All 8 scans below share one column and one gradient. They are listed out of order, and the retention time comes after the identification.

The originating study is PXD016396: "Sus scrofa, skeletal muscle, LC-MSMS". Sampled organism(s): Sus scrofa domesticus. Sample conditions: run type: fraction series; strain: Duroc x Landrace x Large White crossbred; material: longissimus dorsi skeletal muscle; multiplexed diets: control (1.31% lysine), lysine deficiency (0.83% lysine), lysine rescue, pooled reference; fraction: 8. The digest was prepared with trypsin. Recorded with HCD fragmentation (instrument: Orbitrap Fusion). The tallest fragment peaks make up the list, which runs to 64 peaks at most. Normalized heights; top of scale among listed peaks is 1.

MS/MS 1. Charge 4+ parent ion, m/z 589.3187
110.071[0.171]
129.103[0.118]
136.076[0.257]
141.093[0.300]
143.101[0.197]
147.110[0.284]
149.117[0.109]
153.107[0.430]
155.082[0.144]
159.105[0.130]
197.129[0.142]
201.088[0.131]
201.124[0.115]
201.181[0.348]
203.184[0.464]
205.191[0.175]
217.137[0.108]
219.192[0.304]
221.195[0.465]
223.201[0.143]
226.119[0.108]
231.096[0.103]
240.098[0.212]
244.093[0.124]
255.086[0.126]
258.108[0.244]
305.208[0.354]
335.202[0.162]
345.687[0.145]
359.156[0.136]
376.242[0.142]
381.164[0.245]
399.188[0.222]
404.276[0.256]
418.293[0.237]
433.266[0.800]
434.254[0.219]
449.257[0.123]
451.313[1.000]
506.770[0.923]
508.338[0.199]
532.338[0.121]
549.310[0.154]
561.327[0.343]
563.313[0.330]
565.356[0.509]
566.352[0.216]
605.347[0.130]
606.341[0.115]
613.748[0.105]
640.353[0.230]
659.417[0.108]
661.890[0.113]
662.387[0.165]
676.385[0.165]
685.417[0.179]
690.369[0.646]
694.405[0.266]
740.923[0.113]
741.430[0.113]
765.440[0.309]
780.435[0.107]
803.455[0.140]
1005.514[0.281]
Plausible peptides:
1) [iTRAQ8plex]-QQEISDLTEQIAEGGK[iTRAQ8plex] [0.99]
Ions assigned:
| m/z | ion |
|---|---|
| 240.10 | internal AEG-H2O |
| 244.09 | internal EGG |
| 258.11 | internal AEG |
| 359.16 | internal TEQ |
| 433.27 | b_1 |
| 451.31 | y_1 |
| 508.34 | y_2 |
| 561.33 | b_2 |
| 565.36 | y_3 |
| 662.39 | a_3 |
| 676.39 | y_4-H2O |
| 690.37 | b_3 |
| 694.41 | y_4 |
| 765.44 | y_5 |
| 803.46 | b_4 |
| 1005.51 | b_6 |
Elution time: 61.9 minutes

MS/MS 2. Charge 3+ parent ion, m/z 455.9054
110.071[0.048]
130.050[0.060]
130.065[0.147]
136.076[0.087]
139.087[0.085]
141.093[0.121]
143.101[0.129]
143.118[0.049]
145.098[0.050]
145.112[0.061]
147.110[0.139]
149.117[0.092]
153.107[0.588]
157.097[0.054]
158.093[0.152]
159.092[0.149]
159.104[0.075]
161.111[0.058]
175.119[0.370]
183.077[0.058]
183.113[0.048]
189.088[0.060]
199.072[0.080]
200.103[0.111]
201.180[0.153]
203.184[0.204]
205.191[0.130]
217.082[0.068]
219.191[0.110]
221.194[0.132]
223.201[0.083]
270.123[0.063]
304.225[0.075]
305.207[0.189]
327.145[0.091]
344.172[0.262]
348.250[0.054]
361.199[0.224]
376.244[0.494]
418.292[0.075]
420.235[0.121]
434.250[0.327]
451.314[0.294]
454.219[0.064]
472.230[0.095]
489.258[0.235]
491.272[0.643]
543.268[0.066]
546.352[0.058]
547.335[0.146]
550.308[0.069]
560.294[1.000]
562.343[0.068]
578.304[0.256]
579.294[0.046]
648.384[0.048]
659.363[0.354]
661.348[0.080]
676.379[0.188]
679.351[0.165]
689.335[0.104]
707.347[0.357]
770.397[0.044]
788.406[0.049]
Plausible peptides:
1) [iTRAQ8plex]-AN[Deamidated]SEVAQWR [0.99]
Ions assigned:
| m/z | ion |
|---|---|
| 158.09 | y_1-NH3 |
| 159.09 | W immonium |
| 175.12 | y_1 |
| 189.09 | internal SE-CO |
| 199.07 | internal SE-H2O |
| 200.10 | internal AQ |
| 217.08 | internal SE |
| 344.17 | y_2-NH3 |
| 361.20 | y_2 |
| 472.23 | y_3-NH3 |
| 489.26 | y_3 |
| 491.27 | b_2 |
| 543.27 | y_4-NH3 |
| 560.29 | y_4 |
| 578.30 | b_3 |
| 659.36 | y_5 |
| 689.34 | b_4-H2O |
| 707.35 | b_4 |
| 770.40 | y_6-H2O |
| 788.41 | y_6 |
Elution time: 37.0 minutes

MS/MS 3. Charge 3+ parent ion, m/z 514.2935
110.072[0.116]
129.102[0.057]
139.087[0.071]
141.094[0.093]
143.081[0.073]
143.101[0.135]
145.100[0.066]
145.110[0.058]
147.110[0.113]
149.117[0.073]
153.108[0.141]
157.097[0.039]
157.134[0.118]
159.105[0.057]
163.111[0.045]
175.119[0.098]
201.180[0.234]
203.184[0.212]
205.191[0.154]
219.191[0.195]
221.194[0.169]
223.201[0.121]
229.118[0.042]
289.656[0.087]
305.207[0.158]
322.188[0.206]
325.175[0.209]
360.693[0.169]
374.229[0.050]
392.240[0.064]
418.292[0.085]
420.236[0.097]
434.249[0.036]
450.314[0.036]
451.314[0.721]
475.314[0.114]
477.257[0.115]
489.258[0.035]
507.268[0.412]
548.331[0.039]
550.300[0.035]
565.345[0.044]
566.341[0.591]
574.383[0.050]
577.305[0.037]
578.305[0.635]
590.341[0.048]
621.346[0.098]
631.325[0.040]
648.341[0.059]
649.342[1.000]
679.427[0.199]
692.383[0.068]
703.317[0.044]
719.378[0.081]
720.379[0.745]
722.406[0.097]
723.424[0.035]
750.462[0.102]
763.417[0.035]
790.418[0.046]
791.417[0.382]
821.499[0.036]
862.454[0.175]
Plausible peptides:
1) [iTRAQ8plex]-SN[Deamidated]AAAAALDK[iTRAQ8plex] [0.99]
Ions assigned:
| m/z | ion |
|---|---|
| 143.08 | internal AA |
| 229.12 | internal LD |
| 392.24 | b_1 |
| 451.31 | y_1 |
| 489.26 | b_2-H2O |
| 507.27 | b_2 |
| 548.33 | y_2-H2O |
| 566.34 | y_2 |
| 578.31 | b_3 |
| 621.35 | a_4 |
| 631.33 | b_4-H2O |
| 649.34 | b_4 |
| 679.43 | y_3 |
| 692.38 | a_5 |
| 720.38 | b_5 |
| 750.46 | y_4 |
| 763.42 | a_6 |
| 791.42 | b_6 |
| 821.50 | y_5 |
| 862.45 | b_7 |
Elution time: 37.9 minutes

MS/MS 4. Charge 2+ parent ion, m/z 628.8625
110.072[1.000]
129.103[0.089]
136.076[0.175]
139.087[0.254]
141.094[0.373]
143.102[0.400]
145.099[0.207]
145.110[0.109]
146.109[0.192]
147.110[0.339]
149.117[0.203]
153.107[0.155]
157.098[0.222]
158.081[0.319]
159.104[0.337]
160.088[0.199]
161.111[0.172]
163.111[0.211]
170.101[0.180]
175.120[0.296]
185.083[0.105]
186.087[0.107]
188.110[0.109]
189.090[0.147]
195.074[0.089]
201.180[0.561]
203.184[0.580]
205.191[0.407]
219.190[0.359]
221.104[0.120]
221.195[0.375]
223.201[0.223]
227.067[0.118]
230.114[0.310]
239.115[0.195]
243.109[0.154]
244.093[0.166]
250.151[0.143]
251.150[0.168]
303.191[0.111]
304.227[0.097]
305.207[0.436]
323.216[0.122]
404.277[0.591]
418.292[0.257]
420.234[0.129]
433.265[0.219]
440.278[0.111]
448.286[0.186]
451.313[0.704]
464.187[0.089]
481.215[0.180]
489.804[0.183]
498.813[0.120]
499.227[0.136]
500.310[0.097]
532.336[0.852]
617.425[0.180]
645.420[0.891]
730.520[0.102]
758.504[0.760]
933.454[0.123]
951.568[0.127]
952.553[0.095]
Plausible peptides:
1) [iTRAQ8plex]-VQLLHTQN [0.98]
Ions assigned:
| m/z | ion |
|---|---|
| 110.07 | H immonium |
| 243.11 | y_2-H2O |
| 244.09 | y_2-NH3 |
| 404.28 | b_1 |
| 448.29 | b_5++ |
| 481.22 | y_4-H2O |
| 489.80 | b_6-H2O++ |
| 498.81 | b_6++ |
| 499.23 | y_4 |
| 532.34 | b_2 |
| 617.43 | a_3 |
| 645.42 | b_3 |
| 758.50 | b_4 |
Elution time: 40.0 minutes

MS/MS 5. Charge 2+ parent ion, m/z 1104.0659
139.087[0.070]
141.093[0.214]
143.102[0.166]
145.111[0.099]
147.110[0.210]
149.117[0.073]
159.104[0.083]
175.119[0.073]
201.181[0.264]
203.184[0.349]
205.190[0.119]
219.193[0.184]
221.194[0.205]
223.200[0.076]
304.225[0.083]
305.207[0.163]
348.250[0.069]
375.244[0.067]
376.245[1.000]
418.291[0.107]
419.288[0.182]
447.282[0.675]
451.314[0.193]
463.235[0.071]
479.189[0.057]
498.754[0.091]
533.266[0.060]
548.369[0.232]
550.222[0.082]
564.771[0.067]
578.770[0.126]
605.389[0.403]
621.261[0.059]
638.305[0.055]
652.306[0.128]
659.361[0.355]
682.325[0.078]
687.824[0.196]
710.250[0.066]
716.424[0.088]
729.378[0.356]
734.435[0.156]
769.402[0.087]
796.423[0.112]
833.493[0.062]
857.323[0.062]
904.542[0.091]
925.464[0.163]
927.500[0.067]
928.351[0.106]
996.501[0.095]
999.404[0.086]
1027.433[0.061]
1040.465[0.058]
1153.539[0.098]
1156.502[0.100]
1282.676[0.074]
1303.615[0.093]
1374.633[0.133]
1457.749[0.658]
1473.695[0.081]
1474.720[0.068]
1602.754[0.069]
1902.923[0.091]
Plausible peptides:
1) [iTRAQ8plex]-AAPDHEAC[Carbamidomethyl]FAVEGPK[iTRAQ8plex] [0.99]
Ions assigned:
| m/z | ion |
|---|---|
| 348.25 | a_1 |
| 376.25 | b_1 |
| 419.29 | a_2 |
| 447.28 | b_2 |
| 451.31 | y_1 |
| 479.19 | internal PDHE |
| 498.75 | b_7++ |
| 548.37 | y_2 |
| 550.22 | internal PDHEA |
| 578.77 | b_8++ |
| 605.39 | y_3 |
| 652.31 | b_9++ |
| 659.36 | b_4 |
| 687.82 | b_10++ |
| 710.25 | internal PDHEAC[Carbamidomethyl] |
| 716.42 | y_4-H2O |
| 734.44 | y_4 |
| 796.42 | b_5 |
| 833.49 | y_5 |
| 904.54 | y_6 |
| 925.46 | b_6 |
| 996.50 | b_7 |
| 1282.68 | y_9 |
| 1303.62 | b_9 |
| 1374.63 | b_10 |
| 1473.70 | b_11 |
| 1602.75 | b_12 |
Elution time: 35.7 minutes

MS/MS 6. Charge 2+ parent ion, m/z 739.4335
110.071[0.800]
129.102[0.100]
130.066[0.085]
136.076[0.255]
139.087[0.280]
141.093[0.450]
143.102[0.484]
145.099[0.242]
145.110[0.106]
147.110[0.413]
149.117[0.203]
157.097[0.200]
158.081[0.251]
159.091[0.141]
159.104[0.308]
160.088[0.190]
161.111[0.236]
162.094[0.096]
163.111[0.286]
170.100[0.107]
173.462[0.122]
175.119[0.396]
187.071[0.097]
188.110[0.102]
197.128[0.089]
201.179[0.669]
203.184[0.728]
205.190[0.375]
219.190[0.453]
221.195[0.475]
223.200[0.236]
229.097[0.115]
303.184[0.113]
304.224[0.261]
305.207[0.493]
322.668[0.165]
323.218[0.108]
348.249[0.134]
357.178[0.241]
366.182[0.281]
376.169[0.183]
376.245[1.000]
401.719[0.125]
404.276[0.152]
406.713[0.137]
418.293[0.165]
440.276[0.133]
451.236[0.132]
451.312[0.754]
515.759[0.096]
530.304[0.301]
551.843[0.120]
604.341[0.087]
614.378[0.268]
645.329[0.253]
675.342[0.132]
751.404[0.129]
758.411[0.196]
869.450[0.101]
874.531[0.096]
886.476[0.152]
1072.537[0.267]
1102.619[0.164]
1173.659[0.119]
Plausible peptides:
1) [iTRAQ8plex]-APMFIYK[iTRAQ8plex] [0.95]
Ions assigned:
| m/z | ion |
|---|---|
| 136.08 | Y immonium |
| 348.25 | a_1 |
| 376.25 | b_1 |
| 451.31 | y_1 |
| 604.34 | b_3 |
| 614.38 | y_2 |
| 751.40 | b_4 |
| 874.53 | y_4 |
| 1102.62 | y_6 |
Elution time: 52.3 minutes

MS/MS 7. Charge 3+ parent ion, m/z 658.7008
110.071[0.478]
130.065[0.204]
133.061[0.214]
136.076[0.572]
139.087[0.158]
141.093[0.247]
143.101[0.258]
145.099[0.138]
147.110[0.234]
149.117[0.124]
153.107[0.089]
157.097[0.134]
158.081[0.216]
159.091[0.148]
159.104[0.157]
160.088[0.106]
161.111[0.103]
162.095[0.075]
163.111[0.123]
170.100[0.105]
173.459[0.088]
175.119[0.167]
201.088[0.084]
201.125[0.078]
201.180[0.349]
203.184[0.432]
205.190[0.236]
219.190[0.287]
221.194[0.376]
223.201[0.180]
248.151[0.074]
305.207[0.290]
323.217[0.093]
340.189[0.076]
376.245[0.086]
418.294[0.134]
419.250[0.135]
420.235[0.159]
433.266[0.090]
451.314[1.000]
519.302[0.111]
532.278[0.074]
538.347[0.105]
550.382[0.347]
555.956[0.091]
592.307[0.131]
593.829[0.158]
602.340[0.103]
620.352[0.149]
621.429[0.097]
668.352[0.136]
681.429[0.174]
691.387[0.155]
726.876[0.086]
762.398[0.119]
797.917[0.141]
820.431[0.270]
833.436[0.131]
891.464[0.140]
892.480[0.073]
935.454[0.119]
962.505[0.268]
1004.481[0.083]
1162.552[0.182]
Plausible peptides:
1) [iTRAQ8plex]-TLADDAAYEVAVK[iTRAQ8plex] [0.98]
Ions assigned:
| m/z | ion |
|---|---|
| 136.08 | Y immonium |
| 451.31 | y_1 |
| 550.38 | y_2 |
| 621.43 | y_3 |
| 820.43 | b_5 |
| 891.46 | b_6 |
| 962.51 | b_7 |
Elution time: 53.3 minutes

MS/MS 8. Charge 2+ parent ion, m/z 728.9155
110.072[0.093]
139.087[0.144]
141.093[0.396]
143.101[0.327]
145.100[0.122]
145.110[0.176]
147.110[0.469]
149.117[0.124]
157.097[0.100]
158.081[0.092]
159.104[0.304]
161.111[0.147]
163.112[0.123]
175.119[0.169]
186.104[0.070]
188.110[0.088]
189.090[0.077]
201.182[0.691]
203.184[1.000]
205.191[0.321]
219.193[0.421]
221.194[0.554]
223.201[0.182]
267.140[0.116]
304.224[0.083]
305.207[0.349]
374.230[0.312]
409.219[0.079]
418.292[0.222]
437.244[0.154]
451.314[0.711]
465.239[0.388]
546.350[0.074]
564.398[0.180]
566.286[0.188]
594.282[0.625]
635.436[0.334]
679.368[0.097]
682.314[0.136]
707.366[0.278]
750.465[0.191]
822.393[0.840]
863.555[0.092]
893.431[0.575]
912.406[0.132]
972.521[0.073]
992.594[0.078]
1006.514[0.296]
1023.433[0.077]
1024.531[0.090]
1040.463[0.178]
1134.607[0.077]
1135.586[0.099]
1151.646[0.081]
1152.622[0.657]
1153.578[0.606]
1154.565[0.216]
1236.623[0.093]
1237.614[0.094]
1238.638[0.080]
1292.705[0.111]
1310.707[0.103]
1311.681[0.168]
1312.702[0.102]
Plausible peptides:
1) [iTRAQ8plex]-C[Carbamidomethyl]EIDALK[iTRAQ8plex] [0.99]
Ions assigned:
| m/z | ion |
|---|---|
| 437.24 | a_1 |
| 451.31 | y_1 |
| 465.24 | b_1 |
| 564.40 | y_2 |
| 566.29 | a_2 |
| 594.28 | b_2 |
| 635.44 | y_3 |
| 679.37 | a_3 |
| 707.37 | b_3 |
| 750.47 | y_4 |
| 822.39 | b_4 |
| 863.56 | y_5 |
| 893.43 | b_5 |
| 992.59 | y_6 |
| 1006.51 | b_6 |
Elution time: 39.7 minutes